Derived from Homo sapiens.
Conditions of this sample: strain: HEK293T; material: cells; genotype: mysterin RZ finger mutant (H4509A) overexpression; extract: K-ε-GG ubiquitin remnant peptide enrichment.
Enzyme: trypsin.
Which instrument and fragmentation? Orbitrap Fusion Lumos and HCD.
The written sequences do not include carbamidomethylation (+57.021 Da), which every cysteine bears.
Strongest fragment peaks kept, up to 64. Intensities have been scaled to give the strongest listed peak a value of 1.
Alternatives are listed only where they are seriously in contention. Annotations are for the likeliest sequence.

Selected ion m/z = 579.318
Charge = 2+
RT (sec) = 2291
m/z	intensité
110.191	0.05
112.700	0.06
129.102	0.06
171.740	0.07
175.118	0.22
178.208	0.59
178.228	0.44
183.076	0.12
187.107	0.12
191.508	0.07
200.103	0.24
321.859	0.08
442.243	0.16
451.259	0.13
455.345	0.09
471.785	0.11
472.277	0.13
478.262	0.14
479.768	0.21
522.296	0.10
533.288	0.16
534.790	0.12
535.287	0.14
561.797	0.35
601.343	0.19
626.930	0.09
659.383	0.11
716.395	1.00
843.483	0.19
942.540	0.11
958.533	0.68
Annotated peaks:
| m/z | ion |
|---|---|
| 175.118 | y(1) |
| 659.383 | y(5) |
| 716.395 | y(6) |
| 958.533 | y(7) |
| 479.768 | y(7)(2+) |
| 200.103 | b(2) |
| 442.243 | b(3) |
| 534.790 | y(8)-H2O(2+) |
| 535.287 | y(8)-NH3(2+) |
| 183.076 | b(2)-NH3 |
Top candidate: AQK(gg)GELLER (99%)
Mods: a diglycine remnant of ubiquitin on K3; Formula: C48H84N16O17; Matched intensity: 48%; Bond coverage: 4 of 8; Protein match: Centromere/kinetochore protein zw10 homolog (ZW10, O43264); Location: 595-603; Taxon: Homo sapiens; Neutral mass: 1156.621 Da